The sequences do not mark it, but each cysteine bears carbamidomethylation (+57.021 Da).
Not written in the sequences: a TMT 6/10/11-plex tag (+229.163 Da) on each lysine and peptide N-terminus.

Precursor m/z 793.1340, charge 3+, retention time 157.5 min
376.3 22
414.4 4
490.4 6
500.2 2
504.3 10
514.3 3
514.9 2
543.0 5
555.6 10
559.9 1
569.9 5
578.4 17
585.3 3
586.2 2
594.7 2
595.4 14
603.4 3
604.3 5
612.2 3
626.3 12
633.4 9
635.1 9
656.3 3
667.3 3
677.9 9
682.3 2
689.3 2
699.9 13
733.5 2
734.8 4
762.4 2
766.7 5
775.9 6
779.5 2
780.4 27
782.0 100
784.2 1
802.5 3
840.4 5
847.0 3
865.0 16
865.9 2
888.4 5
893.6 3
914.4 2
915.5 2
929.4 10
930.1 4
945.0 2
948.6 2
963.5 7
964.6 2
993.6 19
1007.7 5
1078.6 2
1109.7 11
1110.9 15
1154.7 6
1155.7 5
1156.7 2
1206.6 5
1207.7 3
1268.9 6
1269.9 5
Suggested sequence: ELIASGNIGALPVFYLNK
Posterior probability: 99%
Monoisotopic mass: 2376.3823 Da
Share of listed intensity explained: 25%
Cleavages seen: 10 of 17
Protein match: Uncharacterized protein (PAPYR_3657, A0ABQ8UM59)
Protein positions: 117-134
Observed mass: 2376.380 Da
Peak annotations:
- 376.3: y1
- 490.4: y2
- 603.4: y3
- 766.7: y4
- 1109.7: y7
- 555.6: y7(2+)
- 585.3: b3
- 656.3: b4
- 914.4: b7
- 543.0: b9(2+)
- 578.4: b10(2+)
- 1268.9: b11
- 635.1: b11(2+)
- 626.3: b11-H2O(2+) or b11-NH3(2+)
- 586.2: b3 13C
- 915.5: b7 13C
- 1269.9: b11 13C

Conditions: Species sampled: Paratrimastix pyriformis. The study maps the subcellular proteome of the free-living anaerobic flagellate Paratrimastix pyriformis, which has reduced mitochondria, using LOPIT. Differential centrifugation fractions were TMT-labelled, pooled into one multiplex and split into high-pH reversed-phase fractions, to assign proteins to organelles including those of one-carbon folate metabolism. Conditions of this sample: material: cells; tmt channels: differential centrifugation subcellular fractions (LOPIT). Cleaved with trypsin. Spectra from Orbitrap Fusion, fragmentation method CID. Low-resolution MS/MS; allow 0.5 m/z on fragment masses.